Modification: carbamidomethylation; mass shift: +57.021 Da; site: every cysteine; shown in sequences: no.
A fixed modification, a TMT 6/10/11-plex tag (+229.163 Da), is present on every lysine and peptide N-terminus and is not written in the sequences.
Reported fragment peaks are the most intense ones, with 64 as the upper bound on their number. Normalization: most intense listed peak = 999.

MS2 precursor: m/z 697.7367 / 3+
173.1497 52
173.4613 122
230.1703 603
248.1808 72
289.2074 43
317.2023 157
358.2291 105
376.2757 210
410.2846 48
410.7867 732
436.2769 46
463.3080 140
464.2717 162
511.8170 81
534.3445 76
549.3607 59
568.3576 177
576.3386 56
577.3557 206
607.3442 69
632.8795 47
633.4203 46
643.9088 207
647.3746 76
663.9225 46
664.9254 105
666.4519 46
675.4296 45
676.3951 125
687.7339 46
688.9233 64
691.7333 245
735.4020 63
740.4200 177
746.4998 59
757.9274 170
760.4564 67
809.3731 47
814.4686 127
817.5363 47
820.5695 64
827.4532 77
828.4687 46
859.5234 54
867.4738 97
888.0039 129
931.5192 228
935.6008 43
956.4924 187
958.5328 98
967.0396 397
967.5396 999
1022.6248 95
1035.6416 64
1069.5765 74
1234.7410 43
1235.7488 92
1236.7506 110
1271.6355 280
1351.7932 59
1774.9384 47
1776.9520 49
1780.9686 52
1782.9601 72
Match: SFLYSELSNKSK via the M+1 peak
Estimated confidence: 0.90
Competing matches: SVQPLADEDSKSK (0.05)
Mods: only the fixed ones
Molecular formula: C87[13C]12H159N18[15N]3O27
Theoretical neutral mass: 2089.2028 Da
Neutral mass: 2090.188 Da (M+1 peak)
Assignments, taking the likeliest candidate: cleaved tag at 230.1703, a1 at 289.2074, b1 at 317.2023, y1 at 376.2757, y3²⁺ at 410.7867, a2 at 436.2769, y2 at 463.3080, b2 at 464.2717, a3 at 549.3607, b3 at 577.3557, parent-NH3³⁺ at 691.7333, b4 at 740.4200, y3 at 820.5695, b5 at 827.4532, b6 at 956.4924, b7 at 1069.5765
Likely interfering peptide: QFAALVASK (2+), giving y3 at 534.3445, b3 at 576.3386, b4 at 647.3746, y5 at 746.4998, b5 at 760.4564, y6 at 817.5363, b6 at 859.5234, y8 at 1035.6416

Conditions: The biological source of the sample is Homo sapiens. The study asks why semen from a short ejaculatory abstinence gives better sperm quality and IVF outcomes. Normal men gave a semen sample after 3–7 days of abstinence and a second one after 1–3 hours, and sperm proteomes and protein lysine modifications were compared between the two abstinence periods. Recorded for this sample: material: sperm from semen; clinical group: normal. The sample was digested using trypsin. Instrument used: Orbitrap Fusion. Fragmentation used: HCD.